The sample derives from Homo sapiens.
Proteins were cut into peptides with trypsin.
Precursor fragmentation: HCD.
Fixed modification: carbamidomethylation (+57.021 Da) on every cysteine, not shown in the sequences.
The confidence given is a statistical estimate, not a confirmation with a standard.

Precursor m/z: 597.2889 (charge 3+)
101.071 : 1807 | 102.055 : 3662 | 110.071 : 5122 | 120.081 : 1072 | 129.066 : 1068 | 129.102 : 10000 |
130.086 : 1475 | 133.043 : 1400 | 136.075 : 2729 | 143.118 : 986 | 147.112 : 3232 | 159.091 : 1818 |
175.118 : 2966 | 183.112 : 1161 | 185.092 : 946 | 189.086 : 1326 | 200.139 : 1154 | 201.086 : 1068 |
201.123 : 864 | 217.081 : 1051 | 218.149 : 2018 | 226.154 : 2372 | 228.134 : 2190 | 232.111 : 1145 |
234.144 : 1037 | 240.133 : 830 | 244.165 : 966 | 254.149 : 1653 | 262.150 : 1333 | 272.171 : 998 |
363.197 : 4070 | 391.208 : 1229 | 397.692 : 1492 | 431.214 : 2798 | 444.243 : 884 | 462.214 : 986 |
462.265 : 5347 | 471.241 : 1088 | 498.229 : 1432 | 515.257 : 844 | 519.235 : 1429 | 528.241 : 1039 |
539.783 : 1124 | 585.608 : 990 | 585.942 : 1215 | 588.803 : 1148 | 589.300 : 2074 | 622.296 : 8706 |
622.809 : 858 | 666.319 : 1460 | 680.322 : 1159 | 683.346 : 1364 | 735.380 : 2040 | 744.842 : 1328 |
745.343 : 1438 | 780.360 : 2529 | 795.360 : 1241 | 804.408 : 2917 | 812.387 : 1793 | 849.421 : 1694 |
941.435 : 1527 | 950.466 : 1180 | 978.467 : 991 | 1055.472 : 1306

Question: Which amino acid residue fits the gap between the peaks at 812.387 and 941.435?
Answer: gap=129.048; residue=glutamate (E); residue mass=129.043

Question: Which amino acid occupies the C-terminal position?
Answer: Arginine, i.e. R.

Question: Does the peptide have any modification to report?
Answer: No, nothing to report.

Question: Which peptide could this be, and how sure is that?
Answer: QTREPAEENLCVTSR
Confidence: 0.99

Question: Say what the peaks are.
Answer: y(1) at 175.118, y(2) at 262.150, y(3) at 363.197, y(4) at 462.265, y(5) at 622.296, y(6) at 735.380, y(7) at 849.421, y(8) at 978.467, b(4) at 515.257, b(6) at 683.346, b(7) at 812.387, b(8) at 941.435, b(9) at 1055.472, b(9)²⁺ at 528.241, b(4)-NH3 at 498.229, b(6)-NH3 at 666.319, b(7)-NH3 at 795.360, b(7)-H2O²⁺ at 397.692, b(8)-H2O²⁺ at 462.214, b(9)-H2O²⁺ at 519.235, a(1) at 101.071, E immonium at 102.055, C(cam) immonium at 133.043

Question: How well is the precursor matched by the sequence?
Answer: The deviation from the calculated m/z of 597.2881 is +1.3 ppm.

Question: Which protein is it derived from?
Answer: ADAMTS-like protein 1 (ADAMTSL1, Q8N6G6), residues 638 to 652.